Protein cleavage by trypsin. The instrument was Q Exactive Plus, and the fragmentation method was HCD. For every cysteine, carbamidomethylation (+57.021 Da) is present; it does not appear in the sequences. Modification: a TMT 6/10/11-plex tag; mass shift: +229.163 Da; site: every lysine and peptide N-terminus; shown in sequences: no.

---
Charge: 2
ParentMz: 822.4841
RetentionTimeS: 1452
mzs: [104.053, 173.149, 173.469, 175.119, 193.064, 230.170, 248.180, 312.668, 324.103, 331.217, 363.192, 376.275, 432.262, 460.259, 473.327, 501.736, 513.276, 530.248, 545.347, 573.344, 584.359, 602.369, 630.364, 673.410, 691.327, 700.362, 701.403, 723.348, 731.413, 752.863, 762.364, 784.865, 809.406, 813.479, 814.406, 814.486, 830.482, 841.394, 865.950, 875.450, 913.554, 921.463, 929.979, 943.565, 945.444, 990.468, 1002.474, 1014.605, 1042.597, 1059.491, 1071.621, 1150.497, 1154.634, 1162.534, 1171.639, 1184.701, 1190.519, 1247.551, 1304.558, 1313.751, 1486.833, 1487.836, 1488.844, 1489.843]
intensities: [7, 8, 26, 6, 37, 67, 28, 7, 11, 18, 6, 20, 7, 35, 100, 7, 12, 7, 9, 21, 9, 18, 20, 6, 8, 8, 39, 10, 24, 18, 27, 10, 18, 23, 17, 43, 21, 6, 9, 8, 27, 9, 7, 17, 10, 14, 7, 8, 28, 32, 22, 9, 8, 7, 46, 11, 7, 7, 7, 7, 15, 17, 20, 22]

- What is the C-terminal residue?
  The residue is lysine (K).

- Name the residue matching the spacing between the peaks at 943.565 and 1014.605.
  The spacing of 71.040 matches alanine (A), whose residue mass is 71.037.

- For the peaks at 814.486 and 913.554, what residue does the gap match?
  Subtraction gives 99.068, which matches the residue mass of valine (V) (99.068).

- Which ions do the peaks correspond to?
  230.170 cleaved tag; 331.217 b1; 376.275 y1; 432.262 a2; 460.259 b2; 473.327 y2; 545.347 a3; 573.344 b3; 584.359 y3-H2O; 602.369 y3; 630.364 b4; 673.410 a5; 701.403 b5; 731.413 y4; 813.479 parent-H2O++; 814.486 b6; 830.482 y5; 913.554 b7; 943.565 y6; 1014.605 y7; 1042.597 b8; 1071.621 y8; 1171.639 b9; 1184.701 y9; 1313.751 y10

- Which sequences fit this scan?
  #1 TELGALVEEPK: almost certain, 99%

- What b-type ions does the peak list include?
  b1, b2, b3, b4, b5, b6, b7, b8 and b9.

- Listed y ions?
  y1, y2, y3, y4, y5, y6, y7, y8, y9 and y10.